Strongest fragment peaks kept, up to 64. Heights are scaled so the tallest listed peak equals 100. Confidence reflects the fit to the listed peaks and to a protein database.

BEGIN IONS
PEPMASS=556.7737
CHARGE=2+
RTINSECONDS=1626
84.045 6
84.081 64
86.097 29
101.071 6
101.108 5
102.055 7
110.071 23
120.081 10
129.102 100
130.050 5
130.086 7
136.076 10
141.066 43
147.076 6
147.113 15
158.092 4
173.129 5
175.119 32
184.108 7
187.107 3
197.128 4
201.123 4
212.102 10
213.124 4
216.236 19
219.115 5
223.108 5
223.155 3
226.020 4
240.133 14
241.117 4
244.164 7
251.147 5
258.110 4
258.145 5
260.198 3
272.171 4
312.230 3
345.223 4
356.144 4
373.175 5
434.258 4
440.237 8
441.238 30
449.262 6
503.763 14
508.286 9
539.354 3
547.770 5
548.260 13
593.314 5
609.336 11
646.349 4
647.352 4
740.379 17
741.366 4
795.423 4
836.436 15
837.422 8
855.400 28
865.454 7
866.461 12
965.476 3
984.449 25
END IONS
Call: KEDMTYAVR, probability 0.99
PTMs: none
Monoisotopic mass: 1111.5332 Da
Mass error: -0.3 ppm
Matched intensity: 36%
Bond coverage: 7 of 8
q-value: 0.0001
Fragment assignments:
84.045,E-H2O immonium
84.081,K-NH3 immonium
101.108,a1
102.055,E immonium
136.076,Y immonium
158.092,y1-NH3
175.119,y1
240.133,b2-H2O
241.117,b2-NH3
258.145,b2
345.223,y3
356.144,b3-NH3
373.175,b3
508.286,y4
547.770,precursor-H2O++
548.260,precursor-NH3++
609.336,y5
740.379,y6
855.400,y7
984.449,y8

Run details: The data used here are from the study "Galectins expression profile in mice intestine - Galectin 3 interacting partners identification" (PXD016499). Organism(s): Mus musculus. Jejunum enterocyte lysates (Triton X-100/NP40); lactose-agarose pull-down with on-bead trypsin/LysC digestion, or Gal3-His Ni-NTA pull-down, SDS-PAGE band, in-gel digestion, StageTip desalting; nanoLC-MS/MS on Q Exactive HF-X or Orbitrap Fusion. Recorded for this sample: strain: C57BL/6; material: jejunum enterocytes. The digestion used trypsin. The method of fragmentation was HCD.